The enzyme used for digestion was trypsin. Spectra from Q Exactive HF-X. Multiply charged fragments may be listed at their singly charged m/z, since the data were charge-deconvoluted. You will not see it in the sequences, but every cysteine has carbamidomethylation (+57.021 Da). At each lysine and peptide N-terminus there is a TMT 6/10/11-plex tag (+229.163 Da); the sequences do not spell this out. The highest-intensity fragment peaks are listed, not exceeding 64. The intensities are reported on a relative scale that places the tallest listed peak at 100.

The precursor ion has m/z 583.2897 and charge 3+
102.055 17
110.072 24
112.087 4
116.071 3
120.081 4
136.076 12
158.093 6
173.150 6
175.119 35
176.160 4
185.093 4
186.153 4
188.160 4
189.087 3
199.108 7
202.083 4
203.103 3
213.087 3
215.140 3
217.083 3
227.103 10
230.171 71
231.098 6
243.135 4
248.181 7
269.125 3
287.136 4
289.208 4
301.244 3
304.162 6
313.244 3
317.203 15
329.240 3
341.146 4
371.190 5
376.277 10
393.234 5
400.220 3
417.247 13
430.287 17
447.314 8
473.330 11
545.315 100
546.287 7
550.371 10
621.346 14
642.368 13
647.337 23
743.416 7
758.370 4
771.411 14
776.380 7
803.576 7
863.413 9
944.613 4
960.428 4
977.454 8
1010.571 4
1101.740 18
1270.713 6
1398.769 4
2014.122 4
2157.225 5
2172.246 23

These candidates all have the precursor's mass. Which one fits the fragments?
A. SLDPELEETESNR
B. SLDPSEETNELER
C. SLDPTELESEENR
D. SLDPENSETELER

Option: D; peptide: SLDPENSETELER.

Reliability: 99%
Fragment assignments: 102.055 (imm(E)), 112.087 (imm(R-NH3)), 158.093 (y1-NH3), 175.119 (y1), 185.093 (internal-DP-CO), 189.087 (internal-SE-CO), 199.108 (internal-PE-CO), 202.083 (internal-NS), 203.103 (internal-ET-CO), 213.087 (internal-DP), 215.140 (internal-EL-CO), 217.083 (internal-SE), 227.103 (internal-PE), 230.171 (whole tag), 231.098 (internal-ET), 243.135 (internal-EL), 287.136 (y2-NH3), 289.208 (a1), 304.162 (y2), 317.203 (b1), 341.146 (internal-PEN), 400.220 (y3-NH3), 417.247 (y3), 430.287 (b2), 545.315 (b3), 546.287 (y4), 642.368 (b4), 647.337 (y5), 743.416 (a5), 758.370 (y6-H2O), 771.411 (b5), 776.380 (y6), 863.413 (y7), 960.428 (y8-NH3), 977.454 (y8)